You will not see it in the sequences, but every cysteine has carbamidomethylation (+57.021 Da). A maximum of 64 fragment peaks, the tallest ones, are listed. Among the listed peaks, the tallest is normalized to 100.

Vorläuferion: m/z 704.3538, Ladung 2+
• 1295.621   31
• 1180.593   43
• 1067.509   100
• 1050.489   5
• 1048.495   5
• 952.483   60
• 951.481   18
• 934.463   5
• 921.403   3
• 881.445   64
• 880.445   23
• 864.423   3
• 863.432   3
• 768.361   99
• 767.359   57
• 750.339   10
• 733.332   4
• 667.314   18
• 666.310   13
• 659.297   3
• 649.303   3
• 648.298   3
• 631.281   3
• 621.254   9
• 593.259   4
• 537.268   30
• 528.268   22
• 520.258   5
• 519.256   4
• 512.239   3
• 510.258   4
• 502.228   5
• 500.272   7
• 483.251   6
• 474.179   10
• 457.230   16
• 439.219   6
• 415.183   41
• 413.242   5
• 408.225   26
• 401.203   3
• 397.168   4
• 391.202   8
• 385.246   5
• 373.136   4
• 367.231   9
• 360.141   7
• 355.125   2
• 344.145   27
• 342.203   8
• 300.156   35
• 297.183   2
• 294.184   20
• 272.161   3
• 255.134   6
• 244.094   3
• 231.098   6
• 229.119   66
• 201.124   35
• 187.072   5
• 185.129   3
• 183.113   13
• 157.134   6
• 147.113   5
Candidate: LDLDAITEENFK (prob. 0.99)
Modifications: none | Monoisotopic mass: 1406.6929 Da | Share of listed intensity explained: 48% | Order not shown by the fragments: L1-D2
Assigned peaks:
147.113,y1
201.124,a2
229.119,b2
294.184,y2
300.156,LDA internal
342.203,b3
344.145,DLD internal
355.125,EEN-H2O internal
360.141,TEE internal
373.136,EEN internal
391.202,y3-NH3
401.203,DAIT internal
408.225,y3
413.242,LDAI internal
415.183,DLDA internal
439.219,b4-H2O
457.230,b4
500.272,a5
510.258,b5-H2O
519.256,y4-H2O
528.268,b5
537.268,y4
648.298,y5-H2O
666.310,y5
750.339,y6-NH3
767.359,y6
880.445,y7
951.481,y8
1048.495,y9-H2O

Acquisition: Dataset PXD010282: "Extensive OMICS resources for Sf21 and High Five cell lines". The study's record names Spodoptera frugiperda and Trichoplusia ni. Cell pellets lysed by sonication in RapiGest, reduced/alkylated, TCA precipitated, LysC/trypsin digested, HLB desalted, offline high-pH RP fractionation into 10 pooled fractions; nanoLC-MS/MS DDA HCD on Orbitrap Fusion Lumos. Enzyme used for proteolysis: trypsin. These are deconvoluted peaks, so an ion of higher charge, the precursor included, can appear at its 1+ m/z.